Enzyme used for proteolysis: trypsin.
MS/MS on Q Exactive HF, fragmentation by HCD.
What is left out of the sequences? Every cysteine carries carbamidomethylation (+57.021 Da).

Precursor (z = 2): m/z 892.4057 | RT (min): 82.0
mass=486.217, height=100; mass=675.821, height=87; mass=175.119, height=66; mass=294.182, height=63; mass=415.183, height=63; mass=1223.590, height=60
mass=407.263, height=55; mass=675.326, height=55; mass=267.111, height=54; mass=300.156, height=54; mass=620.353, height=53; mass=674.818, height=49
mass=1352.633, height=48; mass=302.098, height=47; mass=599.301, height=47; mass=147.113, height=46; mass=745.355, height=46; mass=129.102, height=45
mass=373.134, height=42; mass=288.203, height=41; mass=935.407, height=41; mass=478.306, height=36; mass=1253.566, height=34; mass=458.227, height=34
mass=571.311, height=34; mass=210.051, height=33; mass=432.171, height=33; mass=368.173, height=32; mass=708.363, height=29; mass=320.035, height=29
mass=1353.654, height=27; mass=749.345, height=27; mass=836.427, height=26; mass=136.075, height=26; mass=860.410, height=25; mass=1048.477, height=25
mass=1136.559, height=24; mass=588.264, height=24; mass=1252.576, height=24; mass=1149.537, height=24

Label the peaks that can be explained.
175.12 (y1 +R) | 620.35 (y5) | 836.43 (y7 +TD) | 1136.56 (y10 +TQA) | 1223.59 (y11 +S) | 1352.63 (y12 +E) | 745.36 (y13++ +H) | 432.17 (b3 +M(ox)FH) | 368.17 (b3-CH4SO) | 860.41 (p-CH4SO++) | 300.16 (DAL internal)

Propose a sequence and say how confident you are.
M(ox)FHESTQATDALFNR
ID confidence: 99%
Other possibilities: none